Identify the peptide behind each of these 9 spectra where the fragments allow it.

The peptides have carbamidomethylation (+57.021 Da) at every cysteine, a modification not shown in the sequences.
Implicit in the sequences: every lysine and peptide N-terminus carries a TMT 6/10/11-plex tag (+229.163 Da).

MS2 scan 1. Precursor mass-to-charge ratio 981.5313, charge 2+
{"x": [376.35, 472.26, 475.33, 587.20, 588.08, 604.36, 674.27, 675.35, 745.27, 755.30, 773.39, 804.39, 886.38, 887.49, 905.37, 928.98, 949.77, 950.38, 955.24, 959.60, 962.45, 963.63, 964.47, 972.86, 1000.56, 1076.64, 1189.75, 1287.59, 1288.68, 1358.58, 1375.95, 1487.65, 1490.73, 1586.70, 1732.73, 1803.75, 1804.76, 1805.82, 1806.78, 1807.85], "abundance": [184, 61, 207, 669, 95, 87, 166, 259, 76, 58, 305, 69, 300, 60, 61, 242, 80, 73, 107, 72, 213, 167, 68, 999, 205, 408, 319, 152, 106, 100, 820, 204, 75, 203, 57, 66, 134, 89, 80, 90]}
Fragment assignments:
- y1, 376.35
- b2, 472.26
- y2, 475.33
- b3, 587.20
- b3 13C, 588.08
- y3, 604.36
- b4, 674.27
- y4, 675.35
- a5, 745.27
- b5-H2O, 755.30
- b5, 773.39
- y5, 804.39
- b6, 886.38
- y6, 905.37
- y7, 962.45
- y7 13C, 963.63
- precursor-H2O²⁺, 972.86
- b7, 1000.56
- y8, 1076.64
- y9, 1189.75
- b10, 1287.59
- y10, 1288.68
- b11, 1358.58
- y11, 1375.95
- b12, 1487.65
- y12, 1490.73
- b13, 1586.70
Sequence: NQDSVINGTEAEVK
Estimated confidence: high
Runners-up: none
Chemical formula: C77[13C]8H142N20[15N]2O30 | Bonds covered: 12 of 13 | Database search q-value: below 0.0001

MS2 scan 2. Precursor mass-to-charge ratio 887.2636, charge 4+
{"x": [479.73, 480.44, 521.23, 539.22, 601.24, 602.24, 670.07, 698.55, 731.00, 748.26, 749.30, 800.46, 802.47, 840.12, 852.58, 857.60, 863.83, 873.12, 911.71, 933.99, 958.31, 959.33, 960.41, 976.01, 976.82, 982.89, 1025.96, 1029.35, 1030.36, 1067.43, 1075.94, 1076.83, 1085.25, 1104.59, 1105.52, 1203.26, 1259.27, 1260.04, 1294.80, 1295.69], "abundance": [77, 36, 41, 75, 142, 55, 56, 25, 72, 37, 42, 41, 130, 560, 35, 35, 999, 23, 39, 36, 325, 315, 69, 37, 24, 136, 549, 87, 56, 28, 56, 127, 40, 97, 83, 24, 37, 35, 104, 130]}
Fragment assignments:
- y6²⁺, 479.73
- y3, 601.24
- y3 13C, 602.24
- y4, 748.26
- y6, 958.31
- b16²⁺, 976.01
- y16-H2O²⁺, 982.89
- b17²⁺, 1025.96
- y7, 1029.35
- y7 13C, 1030.36
- b18²⁺, 1075.94
- b19²⁺, 1104.59
- b22²⁺, 1259.27
- b23²⁺, 1294.80
- y21-H2O²⁺, 1295.69
Sequence: SGGPVVVLVQLEREEEVTGPVIAPLFPQK
Estimated confidence: fairly high
Runners-up: none
Chemical formula: C157[13C]8H271N37[15N]2O46 | Bonds covered: 8 of 28 | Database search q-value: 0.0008

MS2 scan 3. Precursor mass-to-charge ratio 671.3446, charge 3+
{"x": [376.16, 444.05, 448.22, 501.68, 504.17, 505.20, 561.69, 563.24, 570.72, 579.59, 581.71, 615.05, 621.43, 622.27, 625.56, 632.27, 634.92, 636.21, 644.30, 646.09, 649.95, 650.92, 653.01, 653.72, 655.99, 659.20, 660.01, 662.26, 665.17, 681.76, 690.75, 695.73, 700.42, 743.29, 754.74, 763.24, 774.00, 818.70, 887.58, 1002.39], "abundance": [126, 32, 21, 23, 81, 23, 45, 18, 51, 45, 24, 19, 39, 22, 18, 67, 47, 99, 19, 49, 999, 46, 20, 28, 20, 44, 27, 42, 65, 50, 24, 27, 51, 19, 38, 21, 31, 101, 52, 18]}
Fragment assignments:
- y1, 376.16
- b7²⁺, 501.68
- y2 or a3, 504.17
- b8²⁺, 581.71
- y3, 632.27
- b10²⁺, 690.75
- b11²⁺, 754.74
- y4, 763.24
- b12²⁺, 818.70
- b6, 887.58
- b7, 1002.39
Sequence: SSQELLDCSMQQK
Estimated confidence: fairly high
Runners-up: none
Chemical formula: C77[13C]8H144N20[15N]2O29S2 | Bonds covered: 7 of 12 | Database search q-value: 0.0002

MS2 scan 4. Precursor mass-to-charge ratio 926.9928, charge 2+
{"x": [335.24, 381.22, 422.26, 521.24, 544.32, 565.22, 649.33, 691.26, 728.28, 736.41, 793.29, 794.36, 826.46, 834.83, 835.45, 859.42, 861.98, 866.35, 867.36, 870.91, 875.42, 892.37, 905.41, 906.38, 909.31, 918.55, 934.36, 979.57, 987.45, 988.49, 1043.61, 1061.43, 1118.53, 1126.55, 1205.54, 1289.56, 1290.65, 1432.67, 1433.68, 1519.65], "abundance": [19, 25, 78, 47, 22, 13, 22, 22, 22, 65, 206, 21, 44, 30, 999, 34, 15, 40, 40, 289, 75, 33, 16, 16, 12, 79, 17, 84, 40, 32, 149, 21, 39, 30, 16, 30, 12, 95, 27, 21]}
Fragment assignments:
- b3, 544.32
- y7, 866.35
- b7, 987.45
- b7 13C, 988.49
Sequence: TVNLQSDGFICTIR
Estimated confidence: low
Runners-up: none

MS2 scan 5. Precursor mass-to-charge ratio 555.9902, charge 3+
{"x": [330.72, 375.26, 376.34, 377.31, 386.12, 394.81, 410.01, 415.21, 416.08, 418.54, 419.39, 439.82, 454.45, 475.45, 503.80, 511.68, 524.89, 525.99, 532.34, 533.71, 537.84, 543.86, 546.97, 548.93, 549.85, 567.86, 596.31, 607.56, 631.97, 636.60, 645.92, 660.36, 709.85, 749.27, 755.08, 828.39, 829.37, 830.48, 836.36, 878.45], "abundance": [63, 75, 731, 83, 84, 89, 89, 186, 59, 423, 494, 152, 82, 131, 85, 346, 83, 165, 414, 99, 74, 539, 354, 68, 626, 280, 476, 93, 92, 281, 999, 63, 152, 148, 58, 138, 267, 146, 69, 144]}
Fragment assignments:
- y4²⁺, 330.72
- b5²⁺, 375.26
- y1, 376.34
- y1 13C, 377.31
- y5²⁺, 394.81
- b6²⁺, 439.82
- y2, 475.45
- b7²⁺, 503.80
- y3, 532.34
- b8²⁺, 567.86
- b9²⁺, 596.31
- b10²⁺, 645.92
- b5, 749.27
- b6, 878.45
Sequence: VGSYLEQQGVK
Estimated confidence: high
Runners-up: none
Chemical formula: C69[13C]8H126N16[15N]2O22 | Bonds covered: 6 of 10 | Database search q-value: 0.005

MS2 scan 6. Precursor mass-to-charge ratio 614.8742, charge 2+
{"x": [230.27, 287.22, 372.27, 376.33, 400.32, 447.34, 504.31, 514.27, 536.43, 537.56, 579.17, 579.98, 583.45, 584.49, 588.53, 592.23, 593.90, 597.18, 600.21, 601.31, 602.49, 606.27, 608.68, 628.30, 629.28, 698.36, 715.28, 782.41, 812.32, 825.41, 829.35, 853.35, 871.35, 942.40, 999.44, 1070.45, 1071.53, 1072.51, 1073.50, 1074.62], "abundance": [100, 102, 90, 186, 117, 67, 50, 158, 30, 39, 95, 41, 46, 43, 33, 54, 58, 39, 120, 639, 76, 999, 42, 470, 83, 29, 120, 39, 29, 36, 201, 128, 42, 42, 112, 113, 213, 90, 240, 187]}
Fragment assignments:
- b1, 287.22
- a2, 372.27
- y1, 376.33
- b2, 400.32
- y2, 447.34
- y3, 504.31
- b3, 514.27
- y4-H2O, 583.45
- y4, 601.31
- y4 13C, 602.49
- precursor-H2O²⁺, 606.27
- b4, 628.30
- b4 13C, 629.28
- y5-NH3, 698.36
- y5, 715.28
- b6, 782.41
- y6-NH3, 812.32
- a7, 825.41
- y6, 829.35
- b7, 853.35
- y7, 942.40
Sequence: GINNPGAK
Estimated confidence: high
Runners-up: none
Chemical formula: C48[13C]8H95N13[15N]2O15 | Bonds covered: 7 of 7 | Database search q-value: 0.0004

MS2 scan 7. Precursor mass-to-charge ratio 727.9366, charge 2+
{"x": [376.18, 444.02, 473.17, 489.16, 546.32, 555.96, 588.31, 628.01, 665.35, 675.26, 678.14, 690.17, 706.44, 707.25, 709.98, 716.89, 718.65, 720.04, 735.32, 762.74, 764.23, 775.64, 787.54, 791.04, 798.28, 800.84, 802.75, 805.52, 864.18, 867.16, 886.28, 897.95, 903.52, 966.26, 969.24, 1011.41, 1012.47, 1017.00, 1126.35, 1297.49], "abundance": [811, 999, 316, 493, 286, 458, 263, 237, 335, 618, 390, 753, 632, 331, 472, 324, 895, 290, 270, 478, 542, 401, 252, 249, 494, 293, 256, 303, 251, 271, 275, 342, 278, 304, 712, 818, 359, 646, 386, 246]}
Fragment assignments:
- y1, 376.18
- b2, 444.02
- y2, 489.16
- y3, 588.31
- precursor-H2O²⁺, 718.65
- b4, 720.04
- y4, 735.32
- y5, 864.18
- b5, 867.16
- b6, 966.26
- y6, 1011.41
- y6 13C, 1012.47
- y7, 1126.35
Sequence: VDFEFVLK
Estimated confidence: high
Runners-up: none
Chemical formula: C65[13C]8H113N11[15N]2O17 | Bonds covered: 7 of 7 | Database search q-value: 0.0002

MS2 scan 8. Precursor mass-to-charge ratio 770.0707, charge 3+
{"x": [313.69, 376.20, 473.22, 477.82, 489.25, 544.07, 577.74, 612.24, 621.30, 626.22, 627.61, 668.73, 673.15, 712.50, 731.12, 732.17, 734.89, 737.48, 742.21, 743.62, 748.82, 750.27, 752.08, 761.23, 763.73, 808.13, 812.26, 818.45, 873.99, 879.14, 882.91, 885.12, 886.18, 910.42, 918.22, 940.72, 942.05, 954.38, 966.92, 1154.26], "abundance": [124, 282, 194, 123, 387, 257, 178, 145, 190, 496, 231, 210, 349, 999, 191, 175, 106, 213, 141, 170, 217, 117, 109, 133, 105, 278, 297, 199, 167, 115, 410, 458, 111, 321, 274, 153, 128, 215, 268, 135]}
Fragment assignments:
- y3²⁺, 313.69
- y1, 376.20
- y6²⁺, 477.82
- y2, 489.25
- b3, 544.07
- y8²⁺ or b9²⁺, 577.74
- b10-H2O²⁺, 612.24
- b10²⁺, 621.30
- y3, 626.22
- b11-H2O²⁺, 668.73
- b4, 673.15
- y11²⁺, 712.50
- a5, 742.21
- b13²⁺, 748.82
- y4, 812.26
- y13²⁺, 818.45
- y14-H2O²⁺, 873.99
- y14²⁺, 882.91
- b6, 885.12
- b6 13C, 886.18
- b15²⁺, 910.42
- y15²⁺, 940.72
- y6, 954.38
- b16²⁺ or y16-H2O²⁺, 966.92
- b9, 1154.26
Sequence: QADEPDGPDSIAAWHLK
Estimated confidence: high
Runners-up: none
Chemical formula: C97[13C]8H160N24[15N]2O32 | Bonds covered: 11 of 16 | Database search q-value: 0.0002

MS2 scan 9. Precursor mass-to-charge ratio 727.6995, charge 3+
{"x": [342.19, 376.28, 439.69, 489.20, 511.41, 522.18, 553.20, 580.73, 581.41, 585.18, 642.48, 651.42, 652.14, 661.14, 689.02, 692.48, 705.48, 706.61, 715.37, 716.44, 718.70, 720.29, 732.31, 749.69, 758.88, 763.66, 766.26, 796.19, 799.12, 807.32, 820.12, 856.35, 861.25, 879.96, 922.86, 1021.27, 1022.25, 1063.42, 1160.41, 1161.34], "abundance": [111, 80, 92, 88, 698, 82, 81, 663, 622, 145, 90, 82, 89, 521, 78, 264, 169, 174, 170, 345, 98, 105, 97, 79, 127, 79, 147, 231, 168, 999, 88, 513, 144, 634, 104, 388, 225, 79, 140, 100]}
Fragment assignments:
- b2, 553.20
- y10²⁺, 580.73
- y5, 585.18
- y11²⁺, 661.14
- y6-NH3, 715.37
- b10-H2O²⁺, 716.44
- y6, 732.31
- y13²⁺, 766.26
- b11²⁺, 799.12
- b5, 861.25
- b6, 1021.27
- b6 13C, 1022.25
- y9, 1063.42
- y10, 1160.41
- y10 13C, 1161.34
Sequence: YCPPNCPPSFFPITVR
Estimated confidence: high
Runners-up: none
Chemical formula: C98[13C]4H150N23[15N]O25S2 | Bonds covered: 7 of 15 | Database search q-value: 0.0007

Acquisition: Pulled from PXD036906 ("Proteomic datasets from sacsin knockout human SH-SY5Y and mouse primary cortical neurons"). Sampled organism(s): Mus musculus. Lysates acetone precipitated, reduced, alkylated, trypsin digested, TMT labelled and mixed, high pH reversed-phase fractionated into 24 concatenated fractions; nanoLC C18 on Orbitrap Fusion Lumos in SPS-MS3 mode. Proteins were subjected to digestion with trypsin. MS2 fragmentation method: CID. Expect fragment mass errors of up to 0.5 m/z.